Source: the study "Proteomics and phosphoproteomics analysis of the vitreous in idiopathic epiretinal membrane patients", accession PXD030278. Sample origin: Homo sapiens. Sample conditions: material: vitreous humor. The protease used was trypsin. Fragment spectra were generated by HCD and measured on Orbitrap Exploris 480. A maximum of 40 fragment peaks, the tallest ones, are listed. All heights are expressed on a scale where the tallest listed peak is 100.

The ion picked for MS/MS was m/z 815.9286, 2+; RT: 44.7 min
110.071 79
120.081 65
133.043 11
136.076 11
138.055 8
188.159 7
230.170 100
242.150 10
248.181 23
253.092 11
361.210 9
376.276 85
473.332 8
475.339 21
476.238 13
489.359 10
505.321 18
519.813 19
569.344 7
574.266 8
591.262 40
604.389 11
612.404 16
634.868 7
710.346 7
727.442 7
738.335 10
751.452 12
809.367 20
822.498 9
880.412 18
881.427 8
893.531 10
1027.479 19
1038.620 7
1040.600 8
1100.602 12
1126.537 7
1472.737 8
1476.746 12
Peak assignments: [(376.28, "y1"), (505.32, "y2"), (604.39, "y3"), (751.45, "y4"), (822.50, "y5"), (893.53, "y6"), (1040.60, "y7"), (361.21, "b1"), (476.24, "b2"), (591.26, "b3"), (738.34, "b4"), (809.37, "b5"), (880.41, "b6"), (1027.48, "b7"), (1126.54, "b8"), (120.08, "immonium F"), (230.17, "whole tag")]
Likeliest peptide: [TMT6plex]-MDDFAAFVEK[TMT6plex] [99%]
PTMs: a TMT 6/10/11-plex tag on the N-terminus and a TMT 6/10/11-plex tag on K10; Molecular formula: C69[13C]8H117N13[15N]2O21S; Mass error: -3.2 ppm; Order not fixed by the main ion series: none